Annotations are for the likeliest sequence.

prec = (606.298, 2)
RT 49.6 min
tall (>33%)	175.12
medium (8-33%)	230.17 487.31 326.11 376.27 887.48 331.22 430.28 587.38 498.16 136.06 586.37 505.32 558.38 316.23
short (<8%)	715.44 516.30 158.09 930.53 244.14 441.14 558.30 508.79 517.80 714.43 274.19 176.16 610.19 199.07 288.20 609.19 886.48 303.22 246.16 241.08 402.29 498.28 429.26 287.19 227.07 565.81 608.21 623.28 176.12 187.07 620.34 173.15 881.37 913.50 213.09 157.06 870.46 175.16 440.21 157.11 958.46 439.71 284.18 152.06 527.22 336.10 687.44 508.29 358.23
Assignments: 175.12: y1 +R; 326.11: y2 +C(+47.98); 441.14: y3 +D; 498.16: y4 +G; 881.37: y8; 331.22: b1 +(+229.16)-T; 430.28: b2 +V; 487.31: b3 +G; 586.37: b4 +V; 714.43: b5 +Q; 886.48: b7 +GD; 157.11: y1-H2O; 158.09: y1-NH3; 608.21: y5-H2O; 609.19: y5-NH3; 303.22: a1; 402.29: a2; 558.38: a4; 230.17: cleaved tag
Top hit: (+229.16)-TVGVQGDC(+47.98)R (prob. 90%)
Elemental formula: C44[13C]4H83N14[15N]O19S; Matched intensity: 56%; Cleavages seen: 8 of 8; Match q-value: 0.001

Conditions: Source species: Homo sapiens. Proteolytic enzyme: trypsin. Setup: Q Exactive Plus, HCD.